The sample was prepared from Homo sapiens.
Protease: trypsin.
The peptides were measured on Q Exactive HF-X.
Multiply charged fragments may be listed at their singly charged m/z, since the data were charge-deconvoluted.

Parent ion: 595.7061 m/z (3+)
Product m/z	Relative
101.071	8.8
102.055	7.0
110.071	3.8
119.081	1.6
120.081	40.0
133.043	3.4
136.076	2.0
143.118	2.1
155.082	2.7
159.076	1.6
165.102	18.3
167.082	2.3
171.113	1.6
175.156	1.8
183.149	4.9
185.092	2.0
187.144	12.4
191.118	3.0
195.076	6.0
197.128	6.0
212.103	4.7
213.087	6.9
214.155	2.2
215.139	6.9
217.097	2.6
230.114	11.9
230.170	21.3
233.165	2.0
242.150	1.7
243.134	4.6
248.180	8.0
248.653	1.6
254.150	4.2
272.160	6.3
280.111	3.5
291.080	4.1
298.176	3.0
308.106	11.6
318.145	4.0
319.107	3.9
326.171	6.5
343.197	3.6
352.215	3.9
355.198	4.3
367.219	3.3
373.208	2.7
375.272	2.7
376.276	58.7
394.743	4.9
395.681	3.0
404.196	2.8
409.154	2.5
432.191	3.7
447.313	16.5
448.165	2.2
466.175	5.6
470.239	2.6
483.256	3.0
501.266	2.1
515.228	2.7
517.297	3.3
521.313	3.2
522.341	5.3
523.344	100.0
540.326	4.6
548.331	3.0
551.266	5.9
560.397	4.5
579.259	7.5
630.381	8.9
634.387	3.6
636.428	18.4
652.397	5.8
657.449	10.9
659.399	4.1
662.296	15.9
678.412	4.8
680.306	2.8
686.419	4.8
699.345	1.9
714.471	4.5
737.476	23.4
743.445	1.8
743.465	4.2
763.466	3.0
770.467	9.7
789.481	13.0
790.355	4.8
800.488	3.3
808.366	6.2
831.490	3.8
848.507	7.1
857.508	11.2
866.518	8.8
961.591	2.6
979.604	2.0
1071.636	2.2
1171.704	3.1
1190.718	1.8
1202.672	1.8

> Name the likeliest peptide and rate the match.
  [TMT6plex]-WTLIGGITGPIAK[TMT6plex] 99%

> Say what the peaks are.
230.170 cleaved tag, 376.276 y1, 447.313 y2, 517.297 b2, 560.397 y3, 630.381 b3, 657.449 y4, 714.471 y5, 743.465 b4, 800.488 b5, 857.508 b6, 1071.636 b8

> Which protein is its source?
Protein S100-A16 (S100A16, Q96FQ6), residues 80 to 92.